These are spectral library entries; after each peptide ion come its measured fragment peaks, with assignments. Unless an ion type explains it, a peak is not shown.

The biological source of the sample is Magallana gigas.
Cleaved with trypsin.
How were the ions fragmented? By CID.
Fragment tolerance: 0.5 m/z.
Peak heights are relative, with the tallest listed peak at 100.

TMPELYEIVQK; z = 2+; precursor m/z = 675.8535
233.15 2 b2
559.88 100 y9(2+)
616.38 3 y5
617.41 1 y5 M+1
666.99 5 parent-H2O(2+)
735.38 3 b6
779.49 4 y6
864.34 2 b7
892.62 2 y7
977.38 2 b8
1118.57 25 y9
1204.46 3 b10
Estimated confidence: near certain

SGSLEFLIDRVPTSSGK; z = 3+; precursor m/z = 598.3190
473.87 13 y9(2+)
530.23 21 y10(2+)
559.92 39 b10(2+)
576.49 100 y6
577.64 10 y6 M+1
609.35 13 b11(2+)
660.45 43 y12(2+)
675.22 11 y7
725.04 65 y13(2+)
781.56 39 y14(2+)
825.04 31 y15(2+)
Estimated confidence: near certain

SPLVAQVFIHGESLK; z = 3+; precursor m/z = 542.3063
185.09 4 b2
298.18 9 b3
392.37 3 y7(2+)
397.17 17 b4
468.25 4 b5
481.20 9 y13(3+)
513.49 29 y14(3+)
570.67 11 y10-H2O(2+) or y10-NH3(2+)
579.58 9 y10(2+)
614.95 100 y11(2+)
664.63 74 y12(2+)
670.32 6 y6
695.49 3 b7
721.15 57 y13(2+)
930.44 4 y8
Estimated confidence: near certain

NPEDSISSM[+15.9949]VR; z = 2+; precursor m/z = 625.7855
274.31 6 y2
323.24 7 b3-H2O
341.15 5 b3
421.34 6 y3
439.21 3 b4-NH3
508.33 23 y4
525.22 4 b5-H2O
526.23 5 b5-NH3
568.93 38 y10(2+)
577.31 4 y5-H2O
595.29 71 y5
596.45 7 y5 M+1
616.75 100 parent-H2O(2+)
638.24 12 b6-H2O
656.29 7 b6
708.35 17 y6
725.22 3 b7-H2O
743.38 6 b7
795.40 20 y7
910.47 28 y8
911.40 7 y8 M+1
1021.52 4 y9-H2O
1039.48 8 y9
1076.39 6 b10
Estimated confidence: very likely